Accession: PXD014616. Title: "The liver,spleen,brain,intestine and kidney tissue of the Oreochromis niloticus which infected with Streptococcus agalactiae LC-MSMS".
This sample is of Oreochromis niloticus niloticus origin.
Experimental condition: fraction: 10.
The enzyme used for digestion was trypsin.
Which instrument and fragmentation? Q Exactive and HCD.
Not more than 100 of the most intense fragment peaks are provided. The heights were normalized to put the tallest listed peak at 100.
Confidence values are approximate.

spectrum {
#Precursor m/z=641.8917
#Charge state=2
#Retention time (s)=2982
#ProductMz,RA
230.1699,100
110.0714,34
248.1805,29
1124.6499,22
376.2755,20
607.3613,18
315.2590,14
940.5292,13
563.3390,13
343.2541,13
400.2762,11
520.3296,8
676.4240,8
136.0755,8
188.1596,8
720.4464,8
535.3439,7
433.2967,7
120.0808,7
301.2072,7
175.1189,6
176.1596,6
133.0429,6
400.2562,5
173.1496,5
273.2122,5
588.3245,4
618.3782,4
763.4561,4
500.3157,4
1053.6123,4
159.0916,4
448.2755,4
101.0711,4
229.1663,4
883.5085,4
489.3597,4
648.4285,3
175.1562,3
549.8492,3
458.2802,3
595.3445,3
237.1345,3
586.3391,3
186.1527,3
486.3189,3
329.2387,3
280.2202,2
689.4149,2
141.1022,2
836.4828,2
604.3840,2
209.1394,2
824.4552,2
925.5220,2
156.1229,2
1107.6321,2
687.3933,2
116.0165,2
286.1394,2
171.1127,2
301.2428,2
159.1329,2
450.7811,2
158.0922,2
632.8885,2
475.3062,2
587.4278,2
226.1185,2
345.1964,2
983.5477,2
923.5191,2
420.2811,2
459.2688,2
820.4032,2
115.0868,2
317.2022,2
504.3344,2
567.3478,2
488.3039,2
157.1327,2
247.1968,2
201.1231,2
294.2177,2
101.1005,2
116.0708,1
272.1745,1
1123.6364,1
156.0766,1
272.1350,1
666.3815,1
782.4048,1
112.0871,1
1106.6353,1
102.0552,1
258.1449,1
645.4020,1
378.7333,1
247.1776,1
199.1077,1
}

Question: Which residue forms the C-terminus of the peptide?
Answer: That is lysine (K).

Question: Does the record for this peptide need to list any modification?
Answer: Yes (a TMT 6/10/11-plex tag on the N-terminus and a TMT 6/10/11-plex tag on K8).

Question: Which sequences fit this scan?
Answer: [TMT6plex]-LGYISSGK[TMT6plex]
Posterior probability: 0.99

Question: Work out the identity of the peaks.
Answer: Y immonium 136.08, intact tag 230.17, a1 315.26, b1 343.25, y1 376.28, b2 400.28, y2 433.30, y3 520.33, a3 535.34, b3 563.34, y4 607.36, precursor-H2O++ 632.89, a4 648.43, b4 676.42, y5 720.45, b5 763.46, y6 883.51, y7 940.53

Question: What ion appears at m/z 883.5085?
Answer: m/z 883.5085 corresponds to y6, i.e. the last 6 residues (YISSGK), charge 1+.

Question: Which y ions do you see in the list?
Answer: y1, y2, y3, y4, y5, y6 and y7.

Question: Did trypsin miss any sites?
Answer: No.

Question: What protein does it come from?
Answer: aldehyde dehydrogenase (NAD(+)) (ALDH2, A0A669CQ46), residues 397 to 404.